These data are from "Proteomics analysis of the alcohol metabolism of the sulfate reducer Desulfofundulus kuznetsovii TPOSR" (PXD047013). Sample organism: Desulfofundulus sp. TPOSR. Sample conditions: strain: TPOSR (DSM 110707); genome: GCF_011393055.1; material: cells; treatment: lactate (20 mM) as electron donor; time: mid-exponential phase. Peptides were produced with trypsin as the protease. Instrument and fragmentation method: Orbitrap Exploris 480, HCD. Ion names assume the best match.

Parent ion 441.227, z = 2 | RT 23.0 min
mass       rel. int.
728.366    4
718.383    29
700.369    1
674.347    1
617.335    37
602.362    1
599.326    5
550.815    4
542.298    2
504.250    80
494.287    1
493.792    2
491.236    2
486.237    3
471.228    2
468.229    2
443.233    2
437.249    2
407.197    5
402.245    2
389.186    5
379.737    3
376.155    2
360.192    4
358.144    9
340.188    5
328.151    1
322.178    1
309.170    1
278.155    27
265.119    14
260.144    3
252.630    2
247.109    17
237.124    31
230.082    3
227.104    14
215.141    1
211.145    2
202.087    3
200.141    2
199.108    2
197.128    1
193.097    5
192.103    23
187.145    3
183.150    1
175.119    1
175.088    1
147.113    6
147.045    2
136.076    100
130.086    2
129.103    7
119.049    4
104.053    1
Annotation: 147.113 = y1 +K | 278.155 = y2 +M | 407.197 = y3 +E | 504.250 = y4 +P | 252.630 = y4(2+) | 617.335 = y5 +L | 309.170 = y5(2+) | 718.383 = y6 +T | 265.119 = b2 +YT | 129.103 = y1-18 | 130.086 = y1-17 | 260.144 = y2-18 | 389.186 = y3-18 | 486.237 = y4-18 | 599.326 = y5-18 | 700.369 = y6-18 | 247.109 = b2-18 | 360.192 = b3-18 | 237.124 = a2 | 183.150 = LP-28 internal | 187.145 = TL-28 internal | 197.128 = TL-18 internal | 199.108 = PE-28 internal | 211.145 = LP internal | 215.141 = TL internal | 227.104 = PE internal | 322.178 = LPE-18 internal | 340.188 = LPE internal | 358.144 = PEM internal | 471.228 = LPEM internal | 104.053 = imm M | 136.076 = imm Y
Potential peptides:
* YTLPEMK (99%)
PTMs: none
Calculated mass: 880.4364 Da
Matched intensity: 85%
Bond coverage: 6 of 6